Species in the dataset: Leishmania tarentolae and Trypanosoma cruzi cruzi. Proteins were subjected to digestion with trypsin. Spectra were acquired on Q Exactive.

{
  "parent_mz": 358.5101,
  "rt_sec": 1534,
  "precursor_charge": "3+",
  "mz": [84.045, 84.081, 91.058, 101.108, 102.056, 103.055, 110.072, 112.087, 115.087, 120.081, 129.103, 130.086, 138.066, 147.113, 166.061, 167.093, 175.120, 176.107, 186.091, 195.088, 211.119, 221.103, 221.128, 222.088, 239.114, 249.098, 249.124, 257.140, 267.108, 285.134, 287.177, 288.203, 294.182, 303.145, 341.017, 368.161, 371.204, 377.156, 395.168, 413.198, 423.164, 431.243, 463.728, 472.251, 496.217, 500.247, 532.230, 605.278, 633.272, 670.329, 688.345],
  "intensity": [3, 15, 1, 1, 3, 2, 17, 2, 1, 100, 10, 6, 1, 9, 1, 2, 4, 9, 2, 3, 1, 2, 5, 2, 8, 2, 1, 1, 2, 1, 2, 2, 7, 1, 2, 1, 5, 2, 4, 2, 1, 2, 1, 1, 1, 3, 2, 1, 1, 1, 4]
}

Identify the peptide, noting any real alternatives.
FTHEQHFK
Probability: 99%
Lower-ranked matches: n/a

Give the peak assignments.
120.081: imm. F
110.072: imm. H
84.081: imm. K-NH3
129.103: y1-H2O
147.113: y1
239.114: int TH
294.182: y2
130.086: y1-NH3
221.128: a2
688.345: y5
395.168: int HEQ
84.045: imm. E-H2O
102.056: imm. E
431.243: y3
249.098: int HE-H2O
532.230: int HEQH
413.198: y6²⁺
267.108: int HE
377.156: int HEQ-H2O
221.103: int TH-H2O
285.134: int HF
670.329: y5-H2O
496.217: int THEQ
211.119: int TH-CO
101.108: imm. K
249.124: b2
463.728: y7²⁺
257.140: int HF-CO

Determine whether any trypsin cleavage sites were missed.
Missed sites: 0.